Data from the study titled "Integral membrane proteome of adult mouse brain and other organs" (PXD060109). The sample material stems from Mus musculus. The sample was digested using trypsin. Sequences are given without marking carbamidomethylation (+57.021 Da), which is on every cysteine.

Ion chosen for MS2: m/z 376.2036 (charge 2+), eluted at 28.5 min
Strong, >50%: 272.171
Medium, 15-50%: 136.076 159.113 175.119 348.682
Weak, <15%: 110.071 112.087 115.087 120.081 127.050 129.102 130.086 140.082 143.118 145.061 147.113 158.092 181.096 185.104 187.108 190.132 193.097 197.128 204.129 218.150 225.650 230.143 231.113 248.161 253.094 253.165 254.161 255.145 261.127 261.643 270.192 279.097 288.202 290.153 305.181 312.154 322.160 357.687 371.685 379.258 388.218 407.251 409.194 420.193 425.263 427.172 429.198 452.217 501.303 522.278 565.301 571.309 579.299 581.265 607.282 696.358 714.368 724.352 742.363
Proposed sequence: SVLM[Oxidation]GTK
Chance of being right: 90%
Calculated monoisotopic mass: 750.3946 Da | Precursor error: -2.6 ppm | Bonds covered: 5 of 6 | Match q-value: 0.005 | Precursor neutral mass: 750.393 Da
Matched peaks: 129.102: y1-H2O, 130.086: y1-NH3, 147.113: y1, 159.113: a2, 187.108: b2, 248.161: y2, 305.181: y3, 388.218: y4-CH4SO, 452.217: y4, 501.303: y5-CH4SO, 565.301: y5